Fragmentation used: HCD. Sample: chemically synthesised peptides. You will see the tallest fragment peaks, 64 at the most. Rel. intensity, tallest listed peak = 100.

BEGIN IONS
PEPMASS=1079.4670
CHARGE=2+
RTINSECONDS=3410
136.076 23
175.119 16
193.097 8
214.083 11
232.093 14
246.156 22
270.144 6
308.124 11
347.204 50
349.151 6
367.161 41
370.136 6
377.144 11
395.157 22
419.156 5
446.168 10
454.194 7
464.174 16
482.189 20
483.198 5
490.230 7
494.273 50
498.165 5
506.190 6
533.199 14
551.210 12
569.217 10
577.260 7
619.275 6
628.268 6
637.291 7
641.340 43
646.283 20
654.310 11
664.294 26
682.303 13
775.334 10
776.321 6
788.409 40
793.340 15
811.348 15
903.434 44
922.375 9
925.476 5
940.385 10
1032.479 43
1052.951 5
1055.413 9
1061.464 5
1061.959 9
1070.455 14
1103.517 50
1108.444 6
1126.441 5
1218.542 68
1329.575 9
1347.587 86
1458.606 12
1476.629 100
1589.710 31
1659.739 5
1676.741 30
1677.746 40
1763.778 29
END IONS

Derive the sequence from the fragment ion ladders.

The precursor ion at m/z 1079.4670 carries charge 2+, so its neutral mass is 2156.919 Da.

y-ion series, C-terminus onward, starting at 19.018 (water plus a proton):
y1 175.119: +156.101 = R
y2 246.156: +71.037 = A
y3 347.204: +101.048 = T
y4 494.273: +147.069 = F
y5 641.340: +147.067 = F
y6 788.409: +147.069 = F
y7 903.434: +115.025 = D
y8 1032.479: +129.045 = E
y9 1103.517: +71.038 = A
y10 1218.542: +115.025 = D
y11 1347.587: +129.045 = E
y12 1476.629: +129.042 = E
y13 1589.710: +113.081 = L/I
y14 1676.741: +87.031 = S
y15 1763.778: +87.037 = S
Intact peptide (MH+) less the final y ion: 394.15 = a gap that this step does not resolve

b series, N-terminal residue first, counted from a proton (1.007):
b? 232.093: +231.086 = perhaps A + C(+57.02) (order unknown)
b? 395.157: +163.064 = Y
b? 482.189: +87.032 = S
b? 569.217: +87.028 = S
b? 682.303: +113.086 = L/I
b? 811.348: +129.045 = E
b? 940.385: +129.037 = E
b? 1055.413: +115.028 = D

The steps fix [231.086 Da]YSSLEEDAEDFFFTAR, where a mass stands for residues that they leave open. Mass does not tell L from I, so L stands for either.

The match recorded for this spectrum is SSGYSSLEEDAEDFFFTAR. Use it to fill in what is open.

Gap 231.086 -> SSG (231.086)
Peptide mass: 2156.917 Da (calculated).

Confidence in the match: very high, 99%
Ion assignments: 175.12 [y1] | 246.16 [y2] | 347.20 [y3] | 494.27 [y4] | 641.34 [y5] | 788.41 [y6] | 903.43 [y7] | 1032.48 [y8] | 1103.52 [y9] | 1218.54 [y10] | 1347.59 [y11] | 1476.63 [y12] | 1589.71 [y13] | 1676.74 [y14] | 1763.78 [y15] | 232.09 [b3] | 395.16 [b4] | 482.19 [b5] | 569.22 [b6] | 682.30 [b7] | 811.35 [b8] | 940.39 [b9] | 1055.41 [b10] | 1329.58 [y11-H2O] | 1458.61 [y12-H2O] | 214.08 [b3-H2O] | 377.14 [b4-H2O] | 464.17 [b5-H2O] | 551.21 [b6-H2O] | 664.29 [b7-H2O] | 793.34 [b8-H2O] | 922.38 [b9-H2O] | 1108.44 [b11-H2O] | 367.16 [a4] | 454.19 [a5] | 654.31 [a7] | 1070.46 [prec-H2O++] | 308.12 [internal SGY] | 136.08 [immonium Y] | 1677.75 [y14 M+1]